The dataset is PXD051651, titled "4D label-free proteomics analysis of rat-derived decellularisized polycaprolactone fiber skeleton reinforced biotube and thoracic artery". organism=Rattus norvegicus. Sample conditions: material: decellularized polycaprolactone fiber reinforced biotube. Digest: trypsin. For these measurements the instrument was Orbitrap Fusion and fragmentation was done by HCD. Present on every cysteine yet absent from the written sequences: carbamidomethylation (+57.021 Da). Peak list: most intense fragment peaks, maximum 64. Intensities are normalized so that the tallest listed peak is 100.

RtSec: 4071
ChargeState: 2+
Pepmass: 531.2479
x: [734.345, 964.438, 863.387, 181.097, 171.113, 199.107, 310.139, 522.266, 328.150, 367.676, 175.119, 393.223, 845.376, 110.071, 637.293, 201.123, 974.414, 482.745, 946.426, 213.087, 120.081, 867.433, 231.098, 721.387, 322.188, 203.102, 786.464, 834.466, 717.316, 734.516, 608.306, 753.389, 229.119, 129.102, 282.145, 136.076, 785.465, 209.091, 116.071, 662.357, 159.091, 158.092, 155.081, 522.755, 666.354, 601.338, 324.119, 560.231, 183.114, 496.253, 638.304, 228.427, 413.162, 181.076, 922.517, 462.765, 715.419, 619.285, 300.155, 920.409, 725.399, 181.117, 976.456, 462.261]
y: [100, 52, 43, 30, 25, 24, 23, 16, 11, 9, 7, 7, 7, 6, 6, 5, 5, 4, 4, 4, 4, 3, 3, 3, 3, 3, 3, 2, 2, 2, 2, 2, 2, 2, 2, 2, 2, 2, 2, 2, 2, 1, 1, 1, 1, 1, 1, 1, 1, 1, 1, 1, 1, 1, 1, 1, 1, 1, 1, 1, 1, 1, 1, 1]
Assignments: 120.081 F immonium, 158.092 y(1)-NH3, 171.113 a(2), 175.119 y(1), 181.097 b(2)-H2O, 199.107 b(2), 203.102 int(TE-CO), 213.087 int(PD), 231.098 int(TE), 300.155 a(3), 310.139 b(3)-H2O, 322.188 y(2), 328.150 b(3), 367.676 y(6)++, 393.223 y(3), 522.266 y(4), 560.231 int(PDEAF), 619.285 y(5)-H2O, 637.293 y(5), 717.316 y(6)-NH3, 734.345 y(6), 845.376 y(7)-H2O, 863.387 y(7), 946.426 y(8)-H2O, 964.438 y(8)
Ranking:
#1 PTEPDEAFR | 99%
Theoretical neutral mass: 1060.4825 Da; Matched intensity: 83%; Protein: Fibrillin-1 (Fbn1, A6HPX0); Location: 2101-2109; Measured neutral mass: 1060.481 Da; Termini: one end was not made by the enzyme